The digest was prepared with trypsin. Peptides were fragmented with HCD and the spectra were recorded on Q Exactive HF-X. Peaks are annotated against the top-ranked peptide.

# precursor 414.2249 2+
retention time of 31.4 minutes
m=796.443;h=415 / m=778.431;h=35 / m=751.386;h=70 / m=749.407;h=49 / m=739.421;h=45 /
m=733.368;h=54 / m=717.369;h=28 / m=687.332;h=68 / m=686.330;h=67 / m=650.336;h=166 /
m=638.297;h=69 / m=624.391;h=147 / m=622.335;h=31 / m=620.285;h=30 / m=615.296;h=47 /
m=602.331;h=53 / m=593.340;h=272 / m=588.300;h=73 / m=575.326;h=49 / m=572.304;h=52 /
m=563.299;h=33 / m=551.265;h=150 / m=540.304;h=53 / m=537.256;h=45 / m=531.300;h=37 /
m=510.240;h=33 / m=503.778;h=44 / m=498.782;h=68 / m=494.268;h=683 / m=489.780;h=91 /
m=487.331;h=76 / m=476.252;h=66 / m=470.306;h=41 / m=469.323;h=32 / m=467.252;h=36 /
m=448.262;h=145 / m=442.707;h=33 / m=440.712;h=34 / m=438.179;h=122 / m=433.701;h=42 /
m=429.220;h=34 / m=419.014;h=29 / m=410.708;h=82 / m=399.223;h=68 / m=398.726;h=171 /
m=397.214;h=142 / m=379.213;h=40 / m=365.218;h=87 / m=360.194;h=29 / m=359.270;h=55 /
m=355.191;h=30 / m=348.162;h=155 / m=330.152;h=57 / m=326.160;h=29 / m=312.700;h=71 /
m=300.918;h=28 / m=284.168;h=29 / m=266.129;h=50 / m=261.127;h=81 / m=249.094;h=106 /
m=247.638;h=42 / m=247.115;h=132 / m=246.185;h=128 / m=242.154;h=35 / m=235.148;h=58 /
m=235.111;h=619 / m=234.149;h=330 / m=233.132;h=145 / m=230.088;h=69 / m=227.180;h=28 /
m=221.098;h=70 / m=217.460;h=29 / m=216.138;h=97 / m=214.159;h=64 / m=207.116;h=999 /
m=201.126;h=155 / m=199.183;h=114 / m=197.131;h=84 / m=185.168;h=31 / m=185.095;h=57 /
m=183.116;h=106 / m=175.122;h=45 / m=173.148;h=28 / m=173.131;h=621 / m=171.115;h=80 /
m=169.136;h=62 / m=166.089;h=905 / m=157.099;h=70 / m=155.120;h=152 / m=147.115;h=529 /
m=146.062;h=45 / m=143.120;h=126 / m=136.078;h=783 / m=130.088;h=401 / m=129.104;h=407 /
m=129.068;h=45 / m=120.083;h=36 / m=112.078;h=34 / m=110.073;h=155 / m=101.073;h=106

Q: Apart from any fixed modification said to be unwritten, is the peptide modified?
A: No, none to report.

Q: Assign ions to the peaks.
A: 147.12 -> y(1); 234.15 -> y(2); 397.21 -> y(3); 494.27 -> y(4); 247.64 -> y(4)^2; 593.34 -> y(5); 235.11 -> b(2); 129.10 -> y(1)-H2O; 130.09 -> y(1)-NH3; 216.14 -> y(2)-H2O; 476.25 -> y(4)-H2O; 575.33 -> y(5)-H2O; 207.12 -> a(2); 136.08 -> Y immonium

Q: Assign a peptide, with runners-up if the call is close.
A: AYVPYSK
Match confidence: 99%
Probable co-eluting peptide: VM[Oxidation]TVGDHQLVK (3+), giving 246.19 -> y(2); 247.12 -> b(2); 348.16 -> b(3); 359.27 -> y(3); 487.33 -> y(4); 624.39 -> y(5); 739.42 -> y(6); 796.44 -> y(7)